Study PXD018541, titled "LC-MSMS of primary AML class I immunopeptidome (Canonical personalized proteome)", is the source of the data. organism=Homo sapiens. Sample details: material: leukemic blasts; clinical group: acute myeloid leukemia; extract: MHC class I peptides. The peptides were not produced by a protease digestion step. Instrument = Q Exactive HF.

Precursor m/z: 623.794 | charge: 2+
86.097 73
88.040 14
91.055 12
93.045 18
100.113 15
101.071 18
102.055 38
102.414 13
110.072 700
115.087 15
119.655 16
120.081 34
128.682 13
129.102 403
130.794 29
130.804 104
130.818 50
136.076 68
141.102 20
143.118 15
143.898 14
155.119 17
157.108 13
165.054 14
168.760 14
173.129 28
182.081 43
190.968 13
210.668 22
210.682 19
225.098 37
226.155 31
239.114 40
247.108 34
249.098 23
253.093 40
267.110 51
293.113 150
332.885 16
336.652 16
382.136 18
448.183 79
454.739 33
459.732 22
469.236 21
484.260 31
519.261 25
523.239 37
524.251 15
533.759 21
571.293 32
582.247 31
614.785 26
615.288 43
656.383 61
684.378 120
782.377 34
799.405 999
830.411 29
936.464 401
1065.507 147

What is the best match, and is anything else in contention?
RVNNSLDHEY
ID confidence: confident, 99%
Also possible: -

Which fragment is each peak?
86.097  imm L/I
88.040  imm D
102.055  imm E
110.072  imm H
136.076  imm Y
182.081  y1
225.098  int. DH-CO
239.114  int. HE-CO
249.098  int. HE-H2O
253.093  int. DH
267.110  int. HE
293.113  y2-H2O
382.136  int. DHE
448.183  y3
459.732  b8-H2O 2+
484.260  b4
524.251  b9-H2O 2+
571.293  b5
614.785  prec-H2O 2+
656.383  a6
684.378  b6
782.377  b7-NH3
799.405  b7
936.464  b8
1065.507  b9

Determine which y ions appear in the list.
y1 and y3.